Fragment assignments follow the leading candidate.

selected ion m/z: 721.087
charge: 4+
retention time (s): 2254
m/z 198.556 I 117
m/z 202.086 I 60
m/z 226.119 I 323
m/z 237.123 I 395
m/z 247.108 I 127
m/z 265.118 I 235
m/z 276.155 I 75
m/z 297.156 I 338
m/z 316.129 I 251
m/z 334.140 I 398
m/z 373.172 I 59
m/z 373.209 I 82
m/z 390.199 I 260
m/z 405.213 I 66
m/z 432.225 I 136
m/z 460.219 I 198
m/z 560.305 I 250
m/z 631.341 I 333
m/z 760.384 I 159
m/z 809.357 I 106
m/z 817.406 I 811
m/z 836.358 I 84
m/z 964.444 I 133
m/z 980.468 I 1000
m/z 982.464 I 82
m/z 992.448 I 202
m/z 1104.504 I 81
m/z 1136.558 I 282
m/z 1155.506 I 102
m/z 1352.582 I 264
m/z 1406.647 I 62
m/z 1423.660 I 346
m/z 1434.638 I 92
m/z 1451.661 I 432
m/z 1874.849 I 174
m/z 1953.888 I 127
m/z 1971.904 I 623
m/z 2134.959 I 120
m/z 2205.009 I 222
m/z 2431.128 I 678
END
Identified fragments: y2 +EK (276.16), y3 +N (390.20), y5 +GI (560.31), y6 +A (631.34), y7 +E (760.38), y8 +G (817.41), y9 +Y (980.47), y11 +GV (1136.56), y17 (1874.85), y18 +P (1971.90), y19 +Y (2134.96), y22 +PQA (2431.13), b2 +YT (265.12), y3-NH3 (373.17), y18-H2O (1953.89), b2-H2O (247.11), b3-H2O (334.14), a2 (237.12), internal-PQ (226.12), internal-PQA (297.16), internal-PQAY (460.22)
ID: YTSVPQAYPHDKENN(+0.98)GVYGEAGINEK (0.75); or YTSVPQAYPHDKEN(+0.98)NGVYGEAGINEK (0.10)
Positional isomers that this scan does not fully resolve.
From protein: Dipeptidase (FUT82_00965, A0A0B7H1H7)
Location: 76-101
Neutral mass: 2880.319 Da

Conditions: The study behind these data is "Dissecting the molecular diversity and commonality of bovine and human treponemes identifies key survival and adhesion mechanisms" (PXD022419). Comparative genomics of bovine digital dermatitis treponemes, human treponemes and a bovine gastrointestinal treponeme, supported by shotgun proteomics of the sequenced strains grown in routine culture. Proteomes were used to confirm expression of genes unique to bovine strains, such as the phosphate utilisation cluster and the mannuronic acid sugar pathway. The sample: organism: Treponema phagedenis; material: cell pellet. Digestion: trypsin. The instrument used was Q Exactive.